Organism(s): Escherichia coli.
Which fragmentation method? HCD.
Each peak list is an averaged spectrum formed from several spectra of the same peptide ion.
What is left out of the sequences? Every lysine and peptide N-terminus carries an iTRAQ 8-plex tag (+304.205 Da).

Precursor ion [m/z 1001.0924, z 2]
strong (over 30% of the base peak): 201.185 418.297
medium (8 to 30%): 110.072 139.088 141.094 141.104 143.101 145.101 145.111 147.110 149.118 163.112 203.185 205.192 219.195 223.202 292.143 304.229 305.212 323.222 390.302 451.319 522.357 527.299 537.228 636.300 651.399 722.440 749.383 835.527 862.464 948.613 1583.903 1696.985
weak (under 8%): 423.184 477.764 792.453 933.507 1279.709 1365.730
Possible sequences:
  LPGHMNVLLAEAK, 99%
PTMs: only the fixed ones | Backbone bonds with an ion: 8 of 12 | Protein's organism: Escherichia coli | Stretches of unproven order: P2-N6
What each peak is:
* 110.072 = imm(H)
* 292.143 = int(PGH)
* 305.212 = cleaved tag
* 390.302 = a1
* 418.297 = b1
* 423.184 = int(PGHM)
* 451.319 = y1
* 477.764 = b6++
* 522.357 = y2
* 527.299 = b7++
* 537.228 = int(PGHMN)
* 636.300 = int(PGHMNV)
* 651.399 = y3
* 722.440 = y4
* 792.453 = y12++
* 835.527 = y5
* 948.613 = y6
* 1583.903 = y12